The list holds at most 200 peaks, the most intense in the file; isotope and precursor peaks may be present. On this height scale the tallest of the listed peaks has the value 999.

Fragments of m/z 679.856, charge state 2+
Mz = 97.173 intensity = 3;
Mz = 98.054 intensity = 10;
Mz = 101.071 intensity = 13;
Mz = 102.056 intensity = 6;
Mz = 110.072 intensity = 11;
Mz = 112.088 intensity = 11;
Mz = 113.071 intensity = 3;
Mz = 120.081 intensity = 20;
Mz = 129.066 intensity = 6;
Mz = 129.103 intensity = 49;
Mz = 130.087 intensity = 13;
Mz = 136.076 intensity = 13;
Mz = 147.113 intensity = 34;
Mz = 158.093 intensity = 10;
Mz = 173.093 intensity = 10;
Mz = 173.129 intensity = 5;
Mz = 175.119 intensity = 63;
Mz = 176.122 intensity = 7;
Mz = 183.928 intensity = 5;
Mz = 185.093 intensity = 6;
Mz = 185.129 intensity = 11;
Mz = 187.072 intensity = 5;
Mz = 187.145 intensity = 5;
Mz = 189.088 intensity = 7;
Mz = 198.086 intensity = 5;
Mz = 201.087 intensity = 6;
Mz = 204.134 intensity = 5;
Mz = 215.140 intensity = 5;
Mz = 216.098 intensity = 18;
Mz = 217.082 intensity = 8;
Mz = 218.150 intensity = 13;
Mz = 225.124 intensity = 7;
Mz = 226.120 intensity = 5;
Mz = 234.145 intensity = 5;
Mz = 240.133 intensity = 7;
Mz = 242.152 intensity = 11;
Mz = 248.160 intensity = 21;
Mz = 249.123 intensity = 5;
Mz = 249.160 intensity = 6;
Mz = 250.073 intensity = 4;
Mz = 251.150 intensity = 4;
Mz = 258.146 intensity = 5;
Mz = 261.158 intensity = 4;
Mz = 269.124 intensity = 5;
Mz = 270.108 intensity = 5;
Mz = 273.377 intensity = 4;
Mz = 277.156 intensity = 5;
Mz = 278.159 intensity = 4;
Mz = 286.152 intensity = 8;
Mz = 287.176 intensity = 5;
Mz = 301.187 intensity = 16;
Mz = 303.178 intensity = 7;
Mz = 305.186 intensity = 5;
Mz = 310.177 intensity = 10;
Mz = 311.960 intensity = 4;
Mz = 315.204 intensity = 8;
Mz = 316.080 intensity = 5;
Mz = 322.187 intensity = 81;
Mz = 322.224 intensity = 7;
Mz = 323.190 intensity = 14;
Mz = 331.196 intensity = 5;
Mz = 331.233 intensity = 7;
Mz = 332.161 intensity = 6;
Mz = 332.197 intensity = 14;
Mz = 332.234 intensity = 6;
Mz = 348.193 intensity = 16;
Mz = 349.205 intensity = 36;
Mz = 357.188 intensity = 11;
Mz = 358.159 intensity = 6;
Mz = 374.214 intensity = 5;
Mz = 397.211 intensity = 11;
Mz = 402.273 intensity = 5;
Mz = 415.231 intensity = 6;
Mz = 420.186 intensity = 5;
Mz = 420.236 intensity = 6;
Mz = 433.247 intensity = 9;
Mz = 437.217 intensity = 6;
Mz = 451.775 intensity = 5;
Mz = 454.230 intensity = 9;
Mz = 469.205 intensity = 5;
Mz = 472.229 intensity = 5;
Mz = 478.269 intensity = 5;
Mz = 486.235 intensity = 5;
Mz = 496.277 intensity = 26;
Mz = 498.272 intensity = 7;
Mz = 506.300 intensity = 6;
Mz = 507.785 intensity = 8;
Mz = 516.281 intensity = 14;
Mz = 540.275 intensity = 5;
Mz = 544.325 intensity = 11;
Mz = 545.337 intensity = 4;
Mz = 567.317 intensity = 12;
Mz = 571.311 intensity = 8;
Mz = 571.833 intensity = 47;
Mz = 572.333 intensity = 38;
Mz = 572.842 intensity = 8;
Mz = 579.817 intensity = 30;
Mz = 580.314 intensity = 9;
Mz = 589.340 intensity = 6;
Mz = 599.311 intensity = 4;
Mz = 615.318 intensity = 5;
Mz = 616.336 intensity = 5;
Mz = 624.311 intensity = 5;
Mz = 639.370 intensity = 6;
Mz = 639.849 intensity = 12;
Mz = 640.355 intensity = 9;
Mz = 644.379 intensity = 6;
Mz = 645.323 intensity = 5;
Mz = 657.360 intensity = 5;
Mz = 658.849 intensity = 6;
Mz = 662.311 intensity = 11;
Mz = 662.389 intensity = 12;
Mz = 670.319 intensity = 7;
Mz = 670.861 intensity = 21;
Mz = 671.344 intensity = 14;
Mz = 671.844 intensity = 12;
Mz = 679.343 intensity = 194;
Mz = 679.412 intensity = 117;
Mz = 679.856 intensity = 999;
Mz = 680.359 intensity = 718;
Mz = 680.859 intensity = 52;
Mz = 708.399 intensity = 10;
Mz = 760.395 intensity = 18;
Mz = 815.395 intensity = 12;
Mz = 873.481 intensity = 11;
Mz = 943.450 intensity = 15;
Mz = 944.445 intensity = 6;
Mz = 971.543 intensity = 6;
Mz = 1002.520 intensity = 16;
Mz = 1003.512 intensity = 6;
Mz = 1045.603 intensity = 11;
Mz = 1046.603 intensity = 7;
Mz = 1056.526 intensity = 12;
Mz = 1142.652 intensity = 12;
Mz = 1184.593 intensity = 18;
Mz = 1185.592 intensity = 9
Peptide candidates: {"AERELSEQIQR": "99%"}
Modifications: none
Elemental formula: C55H95N19O21
Calculated mass: 1357.6950 Da
Protein match: Ezrin (EZR, P15311)
Organism: Homo sapiens
Assignments: imm Q = 101.071, imm E = 102.056, imm R-NH3 = 112.088, y1-NH3 = 158.093, a2 = 173.093, y1 = 175.119, y1 iso1 = 176.122, b2 = 201.087, y2-NH3 = 286.152, y2 = 303.178, b3 = 357.188, b4-NH3 = 469.205, b8²⁺ = 472.229, b4 = 486.235, y4 = 544.325, y9-NH3²⁺ = 571.311, y9²⁺ = 579.817, y9²⁺ iso1 = 580.314, b5 = 599.311, prec-NH3²⁺ = 671.344, prec-NH3²⁺ iso1 = 671.844, prec²⁺ = 679.856, prec²⁺ iso1 = 680.359, prec²⁺ iso2 = 680.859, y6 = 760.395, b7 = 815.395, y7 = 873.481, b8 = 943.450, b8 iso1 = 944.445, y8 = 1002.520, b9 = 1056.526, b10 = 1184.593, b10 iso1 = 1185.592

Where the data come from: Species listed for the study: Homo sapiens and Mus musculus. The enzyme used for digestion was trypsin. Instrument used: Q Exactive.